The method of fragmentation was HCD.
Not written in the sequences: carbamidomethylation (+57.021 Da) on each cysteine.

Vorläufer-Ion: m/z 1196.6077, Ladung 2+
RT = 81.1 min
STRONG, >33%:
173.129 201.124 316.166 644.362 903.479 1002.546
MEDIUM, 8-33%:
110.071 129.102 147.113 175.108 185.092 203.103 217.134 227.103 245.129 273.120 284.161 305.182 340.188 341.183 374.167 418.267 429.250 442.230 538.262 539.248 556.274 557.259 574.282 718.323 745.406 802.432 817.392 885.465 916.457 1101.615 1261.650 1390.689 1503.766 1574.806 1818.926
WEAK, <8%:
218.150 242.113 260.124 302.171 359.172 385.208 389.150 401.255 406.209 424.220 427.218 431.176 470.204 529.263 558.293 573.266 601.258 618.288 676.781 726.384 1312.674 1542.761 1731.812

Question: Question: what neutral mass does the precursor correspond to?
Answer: Applying (m/z − 1.00728) × 2 yields 2391.201 Da.

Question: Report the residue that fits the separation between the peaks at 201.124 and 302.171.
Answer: Gap 101.047: threonine (T), residue mass 101.048.

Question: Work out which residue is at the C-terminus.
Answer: The residue is lysine (K).

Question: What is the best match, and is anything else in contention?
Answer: TVTTGNPFALECVVTGTPELSAK
Match confidence: near certain

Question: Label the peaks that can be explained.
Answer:
- 147.11: y1
- 218.15: y2
- 305.18: y3
- 418.27: y4
- 644.36: y6
- 745.41: y7
- 802.43: y8
- 903.48: y9
- 1002.55: y10
- 1101.62: y11
- 1261.65: y12
- 1503.77: y14
- 1574.81: y15
- 1818.93: y17
- 201.12: b2
- 302.17: b3
- 574.28: b6
- 129.10: y1-H2O
- 885.47: y9-H2O
- 284.16: b3-H2O
- 385.21: b4-H2O
- 442.23: b5-H2O
- 556.27: b6-H2O
- 557.26: b6-NH3
- 1731.81: b17-NH3
- 173.13: a2
- 175.11: internal TT-CO
- 185.09: internal TT-H2O
- 203.10: internal TT
- 217.13: internal PF-CO
- 227.10: internal PE
- 242.11: internal TTG-H2O
- 245.13: internal PF
- 260.12: internal TTG
- 273.12: internal TGN
- 316.17: internal PFA
- 340.19: internal PEL
- 359.17: internal NPF
- 374.17: internal TTGN
- 389.15: internal ECV
- 427.22: internal PELS
- 429.25: internal PFAL
- 558.29: internal PFALE
- 718.32: internal PFALEC

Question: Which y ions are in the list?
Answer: y1, y2, y3, y4, y6, y7, y8, y9, y10, y11, y12, y14, y15 and y17.

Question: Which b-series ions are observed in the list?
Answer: b2, b3 and b6.